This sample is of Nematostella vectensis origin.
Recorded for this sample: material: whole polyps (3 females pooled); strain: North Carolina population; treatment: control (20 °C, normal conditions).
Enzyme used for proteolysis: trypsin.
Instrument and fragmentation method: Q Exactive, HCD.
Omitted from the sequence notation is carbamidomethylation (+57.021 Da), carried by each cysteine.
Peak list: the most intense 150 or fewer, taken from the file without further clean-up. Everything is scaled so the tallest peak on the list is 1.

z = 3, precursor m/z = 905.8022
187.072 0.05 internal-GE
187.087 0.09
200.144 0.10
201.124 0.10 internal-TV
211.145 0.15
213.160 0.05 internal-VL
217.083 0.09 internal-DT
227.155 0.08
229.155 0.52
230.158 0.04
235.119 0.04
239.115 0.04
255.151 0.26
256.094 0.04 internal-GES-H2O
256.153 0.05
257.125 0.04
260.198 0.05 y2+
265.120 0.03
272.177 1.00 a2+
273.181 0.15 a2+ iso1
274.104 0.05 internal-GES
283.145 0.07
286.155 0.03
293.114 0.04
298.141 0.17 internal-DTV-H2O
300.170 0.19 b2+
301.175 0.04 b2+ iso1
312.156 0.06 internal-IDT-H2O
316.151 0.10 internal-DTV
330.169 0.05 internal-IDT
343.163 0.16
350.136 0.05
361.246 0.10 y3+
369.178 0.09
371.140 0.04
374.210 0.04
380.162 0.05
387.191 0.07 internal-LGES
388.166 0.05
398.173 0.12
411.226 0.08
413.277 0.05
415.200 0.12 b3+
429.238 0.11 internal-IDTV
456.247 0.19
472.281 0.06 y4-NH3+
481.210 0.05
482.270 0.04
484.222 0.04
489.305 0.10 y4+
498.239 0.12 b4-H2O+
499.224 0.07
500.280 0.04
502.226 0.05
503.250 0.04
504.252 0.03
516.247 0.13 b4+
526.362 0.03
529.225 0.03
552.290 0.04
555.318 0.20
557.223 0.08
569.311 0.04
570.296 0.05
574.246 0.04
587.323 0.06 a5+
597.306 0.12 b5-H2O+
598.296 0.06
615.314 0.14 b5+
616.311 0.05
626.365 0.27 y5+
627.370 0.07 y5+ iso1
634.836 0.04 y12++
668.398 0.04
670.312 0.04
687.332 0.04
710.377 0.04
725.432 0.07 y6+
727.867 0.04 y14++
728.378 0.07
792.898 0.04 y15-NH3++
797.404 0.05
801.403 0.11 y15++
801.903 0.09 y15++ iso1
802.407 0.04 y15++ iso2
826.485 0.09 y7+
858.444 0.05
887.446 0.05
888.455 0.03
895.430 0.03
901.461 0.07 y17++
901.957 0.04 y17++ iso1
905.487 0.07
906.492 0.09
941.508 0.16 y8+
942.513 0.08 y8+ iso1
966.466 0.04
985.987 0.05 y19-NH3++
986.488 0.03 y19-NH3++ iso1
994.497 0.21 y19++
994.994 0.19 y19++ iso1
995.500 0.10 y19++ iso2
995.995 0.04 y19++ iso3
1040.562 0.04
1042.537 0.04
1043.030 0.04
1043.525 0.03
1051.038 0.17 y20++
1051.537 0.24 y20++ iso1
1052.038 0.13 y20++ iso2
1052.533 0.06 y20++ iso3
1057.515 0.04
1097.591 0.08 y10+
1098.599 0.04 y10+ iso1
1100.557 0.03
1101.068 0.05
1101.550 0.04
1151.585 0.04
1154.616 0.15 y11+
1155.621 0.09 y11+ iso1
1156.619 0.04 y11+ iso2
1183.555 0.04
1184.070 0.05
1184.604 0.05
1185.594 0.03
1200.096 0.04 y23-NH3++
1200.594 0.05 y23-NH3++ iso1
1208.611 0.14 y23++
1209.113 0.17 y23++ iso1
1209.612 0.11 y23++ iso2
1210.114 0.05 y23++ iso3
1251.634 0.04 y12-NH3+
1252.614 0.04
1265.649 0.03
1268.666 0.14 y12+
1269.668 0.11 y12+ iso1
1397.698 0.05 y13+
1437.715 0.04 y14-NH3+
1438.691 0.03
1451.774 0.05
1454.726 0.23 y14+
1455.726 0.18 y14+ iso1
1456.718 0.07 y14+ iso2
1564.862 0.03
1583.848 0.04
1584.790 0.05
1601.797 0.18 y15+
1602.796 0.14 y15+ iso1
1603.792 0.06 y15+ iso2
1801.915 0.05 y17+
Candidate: WIDTVLGESIFGENGGVDTVHQTLK
Reliability: 0.99
Theoretical neutral mass: 2714.3552 Da
Error: +10.9 ppm
Matched intensity: 62%
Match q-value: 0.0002
Organism: Nematostella vectensis
Neutral mass: 2714.385 Da